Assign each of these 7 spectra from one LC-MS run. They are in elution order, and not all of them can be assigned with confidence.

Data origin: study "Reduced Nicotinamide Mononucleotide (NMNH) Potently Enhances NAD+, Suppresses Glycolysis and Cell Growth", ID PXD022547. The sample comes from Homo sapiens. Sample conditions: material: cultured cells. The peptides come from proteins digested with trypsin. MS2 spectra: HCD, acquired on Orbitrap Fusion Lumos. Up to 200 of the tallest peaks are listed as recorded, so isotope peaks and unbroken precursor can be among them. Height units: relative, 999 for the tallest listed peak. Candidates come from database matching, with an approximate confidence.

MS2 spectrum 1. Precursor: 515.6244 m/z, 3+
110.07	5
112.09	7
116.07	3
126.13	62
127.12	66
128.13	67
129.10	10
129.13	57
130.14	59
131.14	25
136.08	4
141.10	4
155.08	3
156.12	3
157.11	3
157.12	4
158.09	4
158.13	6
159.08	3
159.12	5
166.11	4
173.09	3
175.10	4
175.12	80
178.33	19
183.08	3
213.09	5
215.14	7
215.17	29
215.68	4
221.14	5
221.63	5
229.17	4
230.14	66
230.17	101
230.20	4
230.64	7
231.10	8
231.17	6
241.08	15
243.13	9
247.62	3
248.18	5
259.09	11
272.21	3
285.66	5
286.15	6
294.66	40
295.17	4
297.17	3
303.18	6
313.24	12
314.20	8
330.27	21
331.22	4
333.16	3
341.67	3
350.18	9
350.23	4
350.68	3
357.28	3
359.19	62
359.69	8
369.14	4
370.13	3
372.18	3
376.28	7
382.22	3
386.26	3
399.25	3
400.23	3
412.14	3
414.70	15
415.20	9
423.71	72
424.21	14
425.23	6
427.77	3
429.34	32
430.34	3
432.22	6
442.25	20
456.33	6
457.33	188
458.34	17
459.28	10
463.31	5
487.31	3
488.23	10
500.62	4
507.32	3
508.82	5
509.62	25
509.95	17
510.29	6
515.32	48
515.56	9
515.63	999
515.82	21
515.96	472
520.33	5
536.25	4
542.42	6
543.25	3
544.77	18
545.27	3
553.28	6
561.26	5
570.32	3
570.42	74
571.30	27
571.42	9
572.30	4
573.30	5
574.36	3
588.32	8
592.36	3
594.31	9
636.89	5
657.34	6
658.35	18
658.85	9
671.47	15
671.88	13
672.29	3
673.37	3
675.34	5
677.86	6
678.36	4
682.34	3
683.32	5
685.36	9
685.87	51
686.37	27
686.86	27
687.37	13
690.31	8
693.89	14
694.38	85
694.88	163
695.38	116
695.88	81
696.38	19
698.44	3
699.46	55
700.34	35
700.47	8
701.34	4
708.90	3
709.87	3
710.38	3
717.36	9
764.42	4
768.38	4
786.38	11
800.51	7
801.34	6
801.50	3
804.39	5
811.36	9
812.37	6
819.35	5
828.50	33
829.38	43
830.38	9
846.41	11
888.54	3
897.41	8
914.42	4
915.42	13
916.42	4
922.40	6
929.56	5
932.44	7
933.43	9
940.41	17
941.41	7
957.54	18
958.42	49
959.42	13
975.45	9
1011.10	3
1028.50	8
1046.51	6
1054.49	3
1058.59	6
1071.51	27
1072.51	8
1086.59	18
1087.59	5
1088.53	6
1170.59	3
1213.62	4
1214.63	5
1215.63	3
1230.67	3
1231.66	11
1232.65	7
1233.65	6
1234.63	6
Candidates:
1) [TMT6plex]-KVLEEEEQRR (85%)
2) K[TMT6plex]VLEEEEQRR (15%)
The fragments leave the site open.
Error: -0.5 ppm
Source protein: Caldesmon (CALD1, Q05682)
Organism: Homo sapiens
Observed mass: 1543.851 Da
Identified fragments, assuming the first:
| m/z | ion |
|---|---|
| 175.12 | y1 +R |
| 331.22 | y2 +R |
| 166.11 | y2(2+) |
| 459.28 | y3 +Q |
| 230.14 | y3(2+) |
| 588.32 | y4 +E |
| 294.66 | y4(2+) |
| 717.36 | y5 +E |
| 359.19 | y5(2+) |
| 846.41 | y6 +E |
| 423.71 | y6(2+) |
| 975.45 | y7 +E |
| 488.23 | y7(2+) |
| 1088.53 | y8 +L |
| 544.77 | y8(2+) |
| 594.31 | y9(2+) +V |
| 457.33 | b2 +[TMT6plex]-KV |
| 229.17 | b2(2+) |
| 570.42 | b3 +L |
| 699.46 | b4 +E |
| 350.23 | b4(2+) |
| 828.50 | b5 +E |
| 957.54 | b6 +E |
| 1086.59 | b7 +E |
| 685.87 | b9(2+) +QR |
| 157.11 | y1-H2O |
| 158.09 | y1-NH3 |
| 314.20 | y2-NH3 |
| 442.25 | y3-NH3 |
| 221.63 | y3-NH3(2+) |
| 571.30 | y4-NH3 |
| 285.66 | y4-H2O(2+) |
| 286.15 | y4-NH3(2+) |
| 700.34 | y5-NH3 |
| 350.18 | y5-H2O(2+) |
| 350.68 | y5-NH3(2+) |
| 829.38 | y6-NH3 |
| 414.70 | y6-H2O(2+) |
| 958.42 | y7-NH3 |
| 1071.51 | y8-NH3 |
| 536.25 | y8-NH3(2+) |
| 330.27 | a1 |
| 429.34 | a2 |
| 542.42 | a3 |
| 671.47 | a4 |
| 800.51 | a5 |
| 929.56 | a6 |
| 1058.59 | a7 |
| 509.62 | precursor-H2O(3+) |
| 515.63 | precursor(3+) |
| 215.14 | int(LE-CO) |
| 231.10 | int(EE-CO) |
| 241.08 | int(EE-H2O) |
| 243.13 | int(LE) |
| 259.09 | int(EE) |
| 372.18 | int(LEE) |
| 543.25 | int(EEQR) |
| 112.09 | R-NH3 immonium |
| 230.17 | intact tag |
| 126.13 | reporter ion |
| 127.12 | reporter ion |
| 128.13 | reporter ion |
| 129.13 | reporter ion |
| 130.14 | reporter ion |
| 131.14 | reporter ion |
| 230.64 | y3(2+) isotope |
| 295.17 | y4(2+) isotope |
| 359.69 | y5(2+) isotope |
| 424.21 | y6(2+) isotope |
| 430.34 | a2 isotope |
| 458.34 | b2 isotope |
| 509.95 | precursor-H2O(3+) isotope |
| 510.29 | precursor-H2O(3+) 2nd isotope |
| 515.96 | precursor(3+) isotope |
| 545.27 | y8(2+) isotope |
| 571.42 | b3 isotope |
| 572.30 | y4-NH3 isotope |
| 686.37 | b9(2+) isotope |
| 700.47 | b4 isotope |
| 701.34 | y5-NH3 isotope |
| 830.38 | y6-NH3 isotope |
| 959.42 | y7-NH3 isotope |
| 1072.51 | y8-NH3 isotope |
| 1087.59 | b7 isotope |

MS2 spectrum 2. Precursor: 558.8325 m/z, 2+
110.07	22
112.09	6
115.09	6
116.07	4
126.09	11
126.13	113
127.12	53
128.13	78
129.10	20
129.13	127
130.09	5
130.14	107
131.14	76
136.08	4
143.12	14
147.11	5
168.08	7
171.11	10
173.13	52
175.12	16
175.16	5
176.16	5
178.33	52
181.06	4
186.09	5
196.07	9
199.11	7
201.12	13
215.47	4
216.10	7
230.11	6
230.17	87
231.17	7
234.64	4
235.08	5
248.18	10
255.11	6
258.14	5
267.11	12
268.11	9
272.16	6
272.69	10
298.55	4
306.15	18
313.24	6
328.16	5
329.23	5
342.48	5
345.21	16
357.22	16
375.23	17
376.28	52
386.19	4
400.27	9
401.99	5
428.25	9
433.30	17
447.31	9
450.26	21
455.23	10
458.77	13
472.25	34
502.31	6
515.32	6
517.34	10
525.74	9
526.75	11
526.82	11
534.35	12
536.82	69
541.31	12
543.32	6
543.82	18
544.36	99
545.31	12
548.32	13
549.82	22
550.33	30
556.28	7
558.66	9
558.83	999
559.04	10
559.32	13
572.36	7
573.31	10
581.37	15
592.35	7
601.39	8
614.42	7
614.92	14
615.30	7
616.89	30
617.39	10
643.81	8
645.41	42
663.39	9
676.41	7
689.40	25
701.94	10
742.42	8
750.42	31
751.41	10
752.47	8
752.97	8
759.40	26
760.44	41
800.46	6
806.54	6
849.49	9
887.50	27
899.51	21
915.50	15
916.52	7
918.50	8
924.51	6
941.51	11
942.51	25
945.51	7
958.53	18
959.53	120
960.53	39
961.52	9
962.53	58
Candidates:
1) SIRDTPAK[TMT6plex] (99%)
Error: +0.3 ppm
Source protein: Nucleophosmin (NPM1, P06748)
Organism: Homo sapiens
Observed mass: 1115.650 Da
Identified fragments:
| m/z | ion |
|---|---|
| 376.28 | y1 +K[TMT6plex] |
| 447.31 | y2 +A |
| 544.36 | y3 +P |
| 645.41 | y4 +T |
| 760.44 | y5 +D |
| 458.77 | y6(2+) +R |
| 515.32 | y7(2+) +I |
| 201.12 | b2 +SI |
| 357.22 | b3 +R |
| 472.25 | b4 +D |
| 573.31 | b5 +T |
| 899.51 | y6-NH3 |
| 450.26 | y6-NH3(2+) |
| 455.23 | b4-NH3 |
| 556.28 | b5-NH3 |
| 173.13 | a2 |
| 329.23 | a3 |
| 545.31 | a5 |
| 549.82 | precursor-H2O(2+) |
| 558.83 | precursor(2+) |
| 112.09 | R-NH3 immonium |
| 230.17 | intact tag |
| 126.13 | reporter ion |
| 127.12 | reporter ion |
| 128.13 | reporter ion |
| 129.13 | reporter ion |
| 130.14 | reporter ion |
| 131.14 | reporter ion |
| 231.17 | intact tag isotope |

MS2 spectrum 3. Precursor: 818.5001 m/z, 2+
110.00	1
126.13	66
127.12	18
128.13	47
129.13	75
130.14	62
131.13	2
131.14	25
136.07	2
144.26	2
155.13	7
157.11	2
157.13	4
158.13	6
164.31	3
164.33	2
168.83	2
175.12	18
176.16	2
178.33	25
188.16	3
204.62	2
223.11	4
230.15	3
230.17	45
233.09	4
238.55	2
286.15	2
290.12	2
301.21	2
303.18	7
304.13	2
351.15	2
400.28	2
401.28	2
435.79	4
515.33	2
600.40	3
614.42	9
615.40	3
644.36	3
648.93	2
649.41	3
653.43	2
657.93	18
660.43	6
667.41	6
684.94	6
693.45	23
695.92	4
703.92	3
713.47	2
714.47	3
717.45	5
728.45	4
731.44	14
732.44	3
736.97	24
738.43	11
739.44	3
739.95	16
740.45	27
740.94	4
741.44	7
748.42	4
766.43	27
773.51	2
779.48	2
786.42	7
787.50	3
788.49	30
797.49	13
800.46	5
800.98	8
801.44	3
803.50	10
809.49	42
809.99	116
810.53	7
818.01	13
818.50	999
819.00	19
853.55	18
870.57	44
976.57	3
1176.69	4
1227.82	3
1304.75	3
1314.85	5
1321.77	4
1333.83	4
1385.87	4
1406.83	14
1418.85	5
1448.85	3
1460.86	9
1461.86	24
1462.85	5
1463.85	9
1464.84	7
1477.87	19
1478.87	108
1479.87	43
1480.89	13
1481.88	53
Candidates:
1) YSASK[TMT6plex]PLK[TMT6plex]GAR (99%)
Error: -1.1 ppm
Source protein: Adenosylhomocysteinase (AHCY, P23526)
Organism: Homo sapiens
Observed mass: 1634.986 Da
Identified fragments:
| m/z | ion |
|---|---|
| 175.12 | y1 +R |
| 303.18 | y3 +GA |
| 660.43 | y4 +K[TMT6plex] |
| 773.51 | y5 +L |
| 870.57 | y6 +P |
| 435.79 | y6(2+) |
| 1227.82 | y7 +K[TMT6plex] |
| 614.42 | y7(2+) |
| 1314.85 | y8 +S |
| 657.93 | y8(2+) |
| 1385.87 | y9 +A |
| 693.45 | y9(2+) |
| 736.97 | y10(2+) +S |
| 766.43 | b5 |
| 976.57 | b7 +PL |
| 1333.83 | b8 +K[TMT6plex] |
| 667.41 | b8(2+) |
| 695.92 | b9(2+) +G |
| 1461.86 | b10 +A |
| 731.44 | b10(2+) |
| 157.11 | y1-H2O |
| 286.15 | y3-NH3 |
| 853.55 | y6-NH3 |
| 648.93 | y8-H2O(2+) |
| 649.41 | y8-NH3(2+) |
| 684.94 | y9-NH3(2+) |
| 728.45 | y10-NH3(2+) |
| 233.09 | b2-H2O |
| 304.13 | b3-H2O |
| 748.42 | b5-H2O |
| 223.11 | a2 |
| 738.43 | a5 |
| 809.49 | precursor-H2O(2+) |
| 809.99 | precursor-NH3(2+) |
| 818.50 | precursor(2+) |
| 136.07 | Y immonium |
| 230.17 | intact tag |
| 126.13 | reporter ion |
| 127.12 | reporter ion |
| 128.13 | reporter ion |
| 129.13 | reporter ion |
| 130.14 | reporter ion |
| 131.14 | reporter ion |
| 739.44 | a5 isotope |
| 819.00 | precursor(2+) isotope |
| 1462.85 | b10 isotope |

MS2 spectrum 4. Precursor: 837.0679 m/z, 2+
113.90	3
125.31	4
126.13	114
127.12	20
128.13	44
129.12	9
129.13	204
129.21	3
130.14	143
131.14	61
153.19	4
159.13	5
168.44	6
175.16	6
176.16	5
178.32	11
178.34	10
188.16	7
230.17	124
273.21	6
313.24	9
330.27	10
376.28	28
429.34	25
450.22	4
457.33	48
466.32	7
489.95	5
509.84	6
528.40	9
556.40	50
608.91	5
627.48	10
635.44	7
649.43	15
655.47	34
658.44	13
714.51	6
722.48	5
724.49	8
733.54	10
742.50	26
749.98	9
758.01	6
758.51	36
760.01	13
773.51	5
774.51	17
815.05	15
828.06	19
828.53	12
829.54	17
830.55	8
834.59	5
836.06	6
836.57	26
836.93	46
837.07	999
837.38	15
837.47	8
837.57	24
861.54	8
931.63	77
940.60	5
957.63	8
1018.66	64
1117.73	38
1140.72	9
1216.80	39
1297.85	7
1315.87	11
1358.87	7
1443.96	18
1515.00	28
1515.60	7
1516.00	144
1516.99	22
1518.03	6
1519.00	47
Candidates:
1) K[TMT6plex]VVVSPTK[TMT6plex]K[TMT6plex] (65%)
2) [TMT6plex]-KVVVSPTK[TMT6plex]K[TMT6plex] (35%)
The fragments leave the site open.
Source protein: Nucleolin (NCL, P19338)
Organism: Homo sapiens
Observed mass: 1672.121 Da
Identified fragments, assuming the first:
| m/z | ion |
|---|---|
| 376.28 | y1 +K[TMT6plex] |
| 733.54 | y2 +K[TMT6plex] |
| 834.59 | y3 +T |
| 931.63 | y4 +P |
| 466.32 | y4(2+) |
| 1018.66 | y5 +S |
| 509.84 | y5(2+) |
| 1117.73 | y6 +V |
| 1216.80 | y7 +V |
| 608.91 | y7(2+) |
| 1315.87 | y8 +V |
| 658.44 | y8(2+) |
| 457.33 | b2 +K[TMT6plex]V |
| 556.40 | b3 +V |
| 655.47 | b4 +V |
| 742.50 | b5 +S |
| 940.60 | b7 +PT |
| 1297.85 | b8 +K[TMT6plex] |
| 649.43 | b8(2+) |
| 724.49 | b5-H2O |
| 330.27 | a1 |
| 429.34 | a2 |
| 528.40 | a3 |
| 627.48 | a4 |
| 714.51 | a5 |
| 828.06 | precursor-H2O(2+) |
| 837.07 | precursor(2+) |
| 230.17 | intact tag |
| 126.13 | reporter ion |
| 127.12 | reporter ion |
| 128.13 | reporter ion |
| 129.13 | reporter ion |
| 130.14 | reporter ion |
| 131.14 | reporter ion |
| 837.57 | precursor(2+) isotope |

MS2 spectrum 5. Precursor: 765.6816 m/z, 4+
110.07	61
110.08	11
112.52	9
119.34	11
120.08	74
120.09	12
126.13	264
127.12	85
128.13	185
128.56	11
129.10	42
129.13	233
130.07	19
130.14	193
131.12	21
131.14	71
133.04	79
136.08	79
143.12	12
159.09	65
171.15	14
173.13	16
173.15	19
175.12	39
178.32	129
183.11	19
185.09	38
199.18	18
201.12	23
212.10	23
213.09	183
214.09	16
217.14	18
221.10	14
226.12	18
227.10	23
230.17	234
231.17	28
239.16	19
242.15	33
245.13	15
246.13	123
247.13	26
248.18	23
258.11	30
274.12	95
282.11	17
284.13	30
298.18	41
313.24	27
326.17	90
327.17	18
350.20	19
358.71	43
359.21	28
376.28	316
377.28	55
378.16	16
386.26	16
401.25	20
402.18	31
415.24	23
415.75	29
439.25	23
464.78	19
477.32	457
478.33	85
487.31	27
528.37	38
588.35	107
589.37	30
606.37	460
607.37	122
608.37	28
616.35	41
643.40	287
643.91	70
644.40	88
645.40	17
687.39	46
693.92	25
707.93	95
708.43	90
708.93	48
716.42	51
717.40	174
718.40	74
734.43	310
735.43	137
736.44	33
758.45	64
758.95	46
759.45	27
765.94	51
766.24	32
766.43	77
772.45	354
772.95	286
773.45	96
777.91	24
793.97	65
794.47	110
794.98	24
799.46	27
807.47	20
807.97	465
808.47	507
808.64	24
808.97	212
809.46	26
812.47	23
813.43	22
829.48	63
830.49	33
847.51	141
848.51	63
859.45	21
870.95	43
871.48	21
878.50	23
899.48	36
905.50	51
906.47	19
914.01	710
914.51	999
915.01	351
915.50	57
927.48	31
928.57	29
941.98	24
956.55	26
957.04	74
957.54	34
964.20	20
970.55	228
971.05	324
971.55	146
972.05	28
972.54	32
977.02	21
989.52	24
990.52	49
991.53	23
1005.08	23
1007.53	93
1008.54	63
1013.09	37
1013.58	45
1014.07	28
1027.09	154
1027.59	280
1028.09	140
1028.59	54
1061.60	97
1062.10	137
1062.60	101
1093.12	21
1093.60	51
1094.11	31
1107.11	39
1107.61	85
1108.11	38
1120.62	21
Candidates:
1) [TMT6plex]-KGLDWVK[TMT6plex]EEAPDILC[Carbamidomethyl]LQETK[TMT6plex] (85%)
2) K[TMT6plex]GLDWVK[TMT6plex]EEAPDILC[Carbamidomethyl]LQETK[TMT6plex] (10%)
The fragments leave the site open.
Error: -0.3 ppm
Source protein: DNA repair nuclease/redox regulator APEX1 (APEX1, P27695)
Organism: Homo sapiens
Observed mass: 3058.697 Da
Identified fragments, assuming the first:
| m/z | ion |
|---|---|
| 376.28 | y1 +K[TMT6plex] |
| 477.32 | y2 +T |
| 239.16 | y2(2+) |
| 606.37 | y3 +E |
| 734.43 | y4 +Q |
| 847.51 | y5 +L |
| 1007.53 | y6 +C[Carbamidomethyl] |
| 1120.62 | y7 +L |
| 528.37 | b3 +[TMT6plex]-KGL |
| 643.40 | b4 +D |
| 829.48 | b5 +W |
| 415.24 | b5(2+) |
| 464.78 | b6(2+) +V |
| 707.93 | b8(2+) +K[TMT6plex]E |
| 772.45 | b9(2+) +E |
| 807.97 | b10(2+) +A |
| 914.01 | b12(2+) +PD |
| 970.55 | b13(2+) +I |
| 1027.09 | b14(2+) +L |
| 1107.11 | b15(2+) +C[Carbamidomethyl] |
| 588.35 | y3-H2O |
| 716.42 | y4-H2O |
| 717.40 | y4-NH3 |
| 358.71 | y4-H2O(2+) |
| 415.75 | y5-NH3(2+) |
| 989.52 | y6-H2O |
| 990.52 | y6-NH3 |
| 1107.61 | y15-NH3(2+) |
| 905.50 | b12-NH3(2+) |
| 185.09 | int(PD-CO) |
| 213.09 | int(PD) |
| 242.15 | int(LQ) |
| 246.13 | int(LC[Carbamidomethyl]-CO) |
| 258.11 | int(QE) |
| 274.12 | int(LC[Carbamidomethyl]) |
| 284.13 | int(APD) |
| 326.17 | int(PDI) |
| 402.18 | int(C[Carbamidomethyl]LQ) |
| 439.25 | int(PDIL) |
| 487.31 | int(K[TMT6plex]E) |
| 616.35 | int(K[TMT6plex]EE) |
| 687.39 | int(K[TMT6plex]EEA) |
| 133.04 | C(cam) immonium |
| 159.09 | W immonium |
| 230.17 | intact tag |
| 126.13 | reporter ion |
| 127.12 | reporter ion |
| 128.13 | reporter ion |
| 129.13 | reporter ion |
| 130.14 | reporter ion |
| 131.14 | reporter ion |
| 214.09 | int(PD) isotope |
| 231.17 | intact tag isotope |
| 247.13 | int(LC[Carbamidomethyl]-CO) isotope |
| 327.17 | int(PDI) isotope |
| 359.21 | y4-H2O(2+) isotope |
| 377.28 | y1 isotope |
| 478.33 | y2 isotope |
| 607.37 | y3 isotope |
| 644.40 | b4 isotope |
| 708.43 | b8(2+) isotope |
| 708.93 | b8(2+) 2nd isotope |
| 718.40 | y4-NH3 isotope |
| 735.43 | y4 isotope |
| 736.44 | y4 2nd isotope |
| 772.95 | b9(2+) isotope |
| 773.45 | b9(2+) 2nd isotope |
| 808.47 | b10(2+) isotope |
| 808.97 | b10(2+) 2nd isotope |
| 809.46 | b10(2+) 3rd isotope |
| 830.49 | b5 isotope |
| 848.51 | y5 isotope |
| 914.51 | b12(2+) isotope |
| 915.01 | b12(2+) 2nd isotope |
| 915.50 | b12(2+) 3rd isotope |
| 971.05 | b13(2+) isotope |
| 971.55 | b13(2+) 2nd isotope |
| 972.05 | b13(2+) 3rd isotope |
| 1008.54 | y6 isotope |
| 1027.59 | b14(2+) isotope |
| 1028.09 | b14(2+) 2nd isotope |
| 1028.59 | b14(2+) 3rd isotope |
| 1108.11 | y15-NH3(2+) isotope |

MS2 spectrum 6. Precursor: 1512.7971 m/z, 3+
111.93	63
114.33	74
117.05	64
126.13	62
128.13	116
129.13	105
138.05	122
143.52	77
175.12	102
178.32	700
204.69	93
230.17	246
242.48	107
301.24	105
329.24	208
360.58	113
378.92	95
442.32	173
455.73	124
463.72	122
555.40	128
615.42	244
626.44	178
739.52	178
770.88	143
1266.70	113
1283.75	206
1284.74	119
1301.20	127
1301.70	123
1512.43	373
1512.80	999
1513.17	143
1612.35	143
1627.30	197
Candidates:
1) [TMT6plex]-VLLALFC[Carbamidomethyl]HEPC[Carbamidomethyl]RPLHQLATDSTFSLDQPGGTLDLTLIR picked at isotope +2 (60%)
Observed mass: 4535.369 Da (M+2 peak)
Identified fragments:
| m/z | ion |
|---|---|
| 175.12 | y1 +R |
| 615.42 | y5 |
| 1283.75 | y12 |
| 329.24 | b1 +[TMT6plex]-V |
| 442.32 | b2 +L |
| 555.40 | b3 +L |
| 626.44 | b4 +A |
| 739.52 | b5 +L |
| 1301.20 | b20(2+) |
| 1266.70 | y12-NH3 |
| 301.24 | a1 |
| 230.17 | intact tag |
| 126.13 | reporter ion |
| 128.13 | reporter ion |
| 129.13 | reporter ion |
| 1284.74 | y12 isotope |
| 1301.70 | b20(2+) isotope |

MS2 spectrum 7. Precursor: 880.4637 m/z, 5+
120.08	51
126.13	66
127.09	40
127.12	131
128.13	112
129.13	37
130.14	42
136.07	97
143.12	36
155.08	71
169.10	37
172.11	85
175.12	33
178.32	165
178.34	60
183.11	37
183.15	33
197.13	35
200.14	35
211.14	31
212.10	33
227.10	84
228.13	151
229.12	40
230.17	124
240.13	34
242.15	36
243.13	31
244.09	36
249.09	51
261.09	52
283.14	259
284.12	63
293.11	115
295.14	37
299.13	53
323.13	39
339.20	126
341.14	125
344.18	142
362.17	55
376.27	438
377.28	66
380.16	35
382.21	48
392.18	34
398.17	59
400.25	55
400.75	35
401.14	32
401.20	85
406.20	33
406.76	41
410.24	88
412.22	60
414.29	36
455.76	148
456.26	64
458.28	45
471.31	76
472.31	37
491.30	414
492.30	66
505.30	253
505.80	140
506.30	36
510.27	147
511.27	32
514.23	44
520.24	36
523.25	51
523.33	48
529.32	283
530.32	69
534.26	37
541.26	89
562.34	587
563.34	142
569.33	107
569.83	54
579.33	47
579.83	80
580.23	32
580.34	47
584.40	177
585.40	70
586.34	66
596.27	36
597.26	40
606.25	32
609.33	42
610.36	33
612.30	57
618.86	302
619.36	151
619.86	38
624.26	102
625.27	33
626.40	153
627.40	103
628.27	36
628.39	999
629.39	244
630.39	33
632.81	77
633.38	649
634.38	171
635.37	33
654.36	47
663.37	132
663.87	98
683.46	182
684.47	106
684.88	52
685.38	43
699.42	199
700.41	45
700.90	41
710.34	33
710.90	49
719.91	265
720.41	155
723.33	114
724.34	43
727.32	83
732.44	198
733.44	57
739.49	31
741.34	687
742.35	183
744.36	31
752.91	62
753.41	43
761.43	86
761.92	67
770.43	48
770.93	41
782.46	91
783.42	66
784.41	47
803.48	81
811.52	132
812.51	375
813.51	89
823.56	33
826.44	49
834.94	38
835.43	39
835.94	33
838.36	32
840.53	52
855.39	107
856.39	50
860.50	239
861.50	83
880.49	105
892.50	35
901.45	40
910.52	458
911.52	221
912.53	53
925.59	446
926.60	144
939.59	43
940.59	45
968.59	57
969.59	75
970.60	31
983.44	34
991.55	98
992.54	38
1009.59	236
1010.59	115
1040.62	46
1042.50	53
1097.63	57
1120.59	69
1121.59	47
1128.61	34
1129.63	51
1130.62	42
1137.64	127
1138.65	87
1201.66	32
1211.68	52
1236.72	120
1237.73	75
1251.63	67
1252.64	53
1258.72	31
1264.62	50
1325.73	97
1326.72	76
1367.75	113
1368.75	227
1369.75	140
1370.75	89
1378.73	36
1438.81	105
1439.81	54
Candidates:
1) [TMT6plex]-AIDVPGQVQVYELQPSNLEADQPLQAIMEMGAVAADK[TMT6plex] picked at isotope +1 (85%)
Source protein: BAG family molecular chaperone regulator 3 (BAG3, O95817)
Organism: Homo sapiens
Observed mass: 4397.282 Da (M+1 peak)
Identified fragments:
| m/z | ion |
|---|---|
| 376.27 | y1 +K[TMT6plex] |
| 491.30 | y2 +D |
| 562.34 | y3 +A |
| 633.38 | y4 +A |
| 732.44 | y5 +V |
| 803.48 | y6 +A |
| 860.50 | y7 +G |
| 991.55 | y8 +M |
| 1120.59 | y9 +E |
| 1251.63 | y10 +M |
| 414.29 | b2 +[TMT6plex]-AI |
| 529.32 | b3 +D |
| 628.39 | b4 +V |
| 782.46 | b6 +PG |
| 910.52 | b7 +Q |
| 1009.59 | b8 +V |
| 1137.64 | b9 +Q |
| 1236.72 | b10 +V |
| 892.50 | b7-H2O |
| 228.13 | int(GAV) |
| 242.15 | int(AVA) |
| 283.14 | int(PGQ) |
| 299.13 | int(PSN) |
| 339.20 | int(LQP) |
| 341.14 | int(DQP) |
| 382.21 | int(VPGQ) |
| 392.18 | int(VYE) |
| 406.20 | int(YEL) |
| 410.24 | int(PLQA) |
| 412.22 | int(PSNL) |
| 510.27 | int(PGQVQ) |
| 520.24 | int(QVYE) |
| 523.33 | int(PLQAI) |
| 534.26 | int(YELQ) |
| 541.26 | int(PSNLE) |
| 609.33 | int(PGQVQV) |
| 612.30 | int(PSNLEA) |
| 654.36 | int(PLQAIM) |
| 136.07 | Y immonium |
| 230.17 | intact tag |
| 126.13 | reporter ion |
| 127.12 | reporter ion |
| 128.13 | reporter ion |
| 129.13 | reporter ion |
| 130.14 | reporter ion |
| 377.28 | y1 isotope |
| 492.30 | y2 isotope |
| 530.32 | b3 isotope |
| 563.34 | y3 isotope |
| 629.39 | b4 isotope |
| 630.39 | b4 2nd isotope |
| 634.38 | y4 isotope |
| 733.44 | y5 isotope |
| 861.50 | y7 isotope |
| 911.52 | b7 isotope |
| 912.53 | b7 2nd isotope |
| 992.54 | y8 isotope |
| 1010.59 | b8 isotope |
| 1121.59 | y9 isotope |
| 1138.65 | b9 isotope |
| 1237.73 | b10 isotope |
| 1252.64 | y10 isotope |